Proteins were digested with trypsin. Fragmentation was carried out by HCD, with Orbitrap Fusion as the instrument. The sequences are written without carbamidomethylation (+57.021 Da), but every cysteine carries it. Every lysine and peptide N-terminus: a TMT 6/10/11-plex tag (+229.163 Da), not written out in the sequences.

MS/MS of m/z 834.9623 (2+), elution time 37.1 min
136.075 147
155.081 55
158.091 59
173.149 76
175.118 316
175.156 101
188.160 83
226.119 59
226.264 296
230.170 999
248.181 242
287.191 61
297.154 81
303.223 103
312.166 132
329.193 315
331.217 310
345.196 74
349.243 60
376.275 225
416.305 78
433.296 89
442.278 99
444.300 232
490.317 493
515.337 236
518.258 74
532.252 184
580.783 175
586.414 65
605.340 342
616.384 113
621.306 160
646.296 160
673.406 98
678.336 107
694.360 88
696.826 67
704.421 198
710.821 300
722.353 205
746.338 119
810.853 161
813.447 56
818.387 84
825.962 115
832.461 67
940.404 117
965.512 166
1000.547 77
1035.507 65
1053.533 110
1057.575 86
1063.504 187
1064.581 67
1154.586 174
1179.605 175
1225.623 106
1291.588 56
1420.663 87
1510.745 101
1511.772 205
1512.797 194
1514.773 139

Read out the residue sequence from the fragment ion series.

The 2+ precursor ion, m/z 834.9623, has neutral mass 1667.910 Da.

y ions, from the C-terminus, starting at water plus a proton (19.018):
y1 376.275: +357.257 = K(+229.16)
y2 433.296: +57.021 = G
y3 490.317: +57.021 = G
y4 605.340: +115.023 = D
y 1053.533: +448.193 = unidentified residues
y 1154.586: +101.053 = T
y 1225.623: +71.037 = A
Remaining mass between the last y ion and MH+: 443.29 = possibly L/I + T, after taking off the terminal +229.16

Starting from a proton (1.007), the b series reads from the N-terminus:
b1 331.217: +330.210 = T with the terminal +229.16
b2 444.300: +113.083 = L/I
b3 515.337: +71.037 = A
b4 616.384: +101.047 = T
b5 673.406: +57.022 = G
b7 965.512: +292.106 = possibly E + Y
b8 1064.581: +99.069 = V
b9 1179.605: +115.024 = D
From the final b ion to the whole peptide (MH+ minus water): 471.30 = possibly K(+229.16) + N

Together the steps give TLATG<gap 292.106>VDGGK, with each open stretch written as its mass. I and L are not distinguished.

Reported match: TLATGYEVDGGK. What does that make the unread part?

292.106: YE, 292.106 by calculation
Whole peptide: calculated 1667.914 Da, measured 1667.910.

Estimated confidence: high
Labelled peaks: imm(Y) at 136.075 | tag ion at 230.170 | a1 at 303.223 | b1 at 331.217 | y1 at 376.275 | a2 at 416.305 | y2 at 433.296 | b2 at 444.300 | y3 at 490.317 | b3 at 515.337 | y4 at 605.340 | b4 at 616.384 | b5 at 673.406 | parent-H2O++ at 825.962 | b7 at 965.512 | y8 at 1053.533 | b8 at 1064.581 | y9 at 1154.586 | b9 at 1179.605 | y10 at 1225.623